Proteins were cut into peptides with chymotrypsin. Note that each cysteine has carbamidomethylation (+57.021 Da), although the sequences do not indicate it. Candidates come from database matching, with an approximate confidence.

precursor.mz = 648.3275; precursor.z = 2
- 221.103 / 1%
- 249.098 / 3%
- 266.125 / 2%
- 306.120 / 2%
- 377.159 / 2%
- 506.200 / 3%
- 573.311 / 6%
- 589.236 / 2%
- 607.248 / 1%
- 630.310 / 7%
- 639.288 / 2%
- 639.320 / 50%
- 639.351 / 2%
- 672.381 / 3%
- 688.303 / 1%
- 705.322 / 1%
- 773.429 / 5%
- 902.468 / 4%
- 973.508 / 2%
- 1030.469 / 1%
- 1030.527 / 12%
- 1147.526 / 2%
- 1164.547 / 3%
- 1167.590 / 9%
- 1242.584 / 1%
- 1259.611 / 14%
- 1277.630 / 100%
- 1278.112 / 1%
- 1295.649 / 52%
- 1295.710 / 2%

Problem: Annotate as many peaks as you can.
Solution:
y6	573.311
y7	672.381
y8	773.429
y9	902.468
y10	973.508
y11	1030.527
y12	1167.590
b2	266.125
b12	1164.547
b2-NH3	249.098
b3-NH3	306.120
b4-NH3	377.159
b5-NH3	506.200
b6-NH3	607.248
b12-NH3	1147.526
precursor-H2O(2+)	639.320
precursor	1295.649

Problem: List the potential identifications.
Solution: QHGAETVGNRGGL - 99%

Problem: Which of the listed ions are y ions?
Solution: y6, y7, y8, y9, y10, y11 and y12.

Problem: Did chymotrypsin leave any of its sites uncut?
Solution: Zero missed sites.

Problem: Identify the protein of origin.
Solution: Serine/threonine-protein phosphatase BSU1 (BSU1, Q9LR78), residues 427 to 439 (other genes whose proteins hold it: 2).